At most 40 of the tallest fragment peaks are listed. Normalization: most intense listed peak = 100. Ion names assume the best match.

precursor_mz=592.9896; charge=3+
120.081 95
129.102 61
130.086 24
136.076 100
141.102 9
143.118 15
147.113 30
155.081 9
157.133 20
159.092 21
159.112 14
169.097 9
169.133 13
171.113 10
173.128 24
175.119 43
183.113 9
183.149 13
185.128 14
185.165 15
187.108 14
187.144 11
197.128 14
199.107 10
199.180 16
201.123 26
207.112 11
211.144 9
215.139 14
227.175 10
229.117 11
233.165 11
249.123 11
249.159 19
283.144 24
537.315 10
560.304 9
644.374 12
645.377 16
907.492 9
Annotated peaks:
- 147.113: y_1 +K
- 159.112: y_3(2+) +AV
- 560.304: y_5 +EN
- 129.102: y_1-H2O
- 130.086: y_1-NH3
- 199.107: b_2-NH3
- 120.081: imm(F)
ID: KSFLVNTGAEAVENAVK
Probability correct: 60%
Measured neutral mass: 1775.947 Da

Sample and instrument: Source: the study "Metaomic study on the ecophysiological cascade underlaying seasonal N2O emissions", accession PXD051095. Long-term metaproteomics, resolved with metagenomes, was combined with ex situ kinetic tests to study the ecophysiology of a nitrous oxide (N2O)-emitting wastewater treatment plant community across seasons. The aim was to find the environmental and operational triggers of nitrification imbalance that lead to N2O emissions. Runs are activated sludge biomass samples collected over time. Bead-beating in TEAB/NaDOC/B-PER, TCA precipitation, urea, DTT/IAA, trypsin digestion, HLB SPE; nanoLC C18 150-min gradient on Q Exactive Plus, DDA top10 HCD. Recorded for this sample: organism: wastewater treatment plant microbial community; extract: total protein, tryptic peptides. The sample was digested using trypsin. The spectra come from Q Exactive Plus, and fragmentation was by HCD.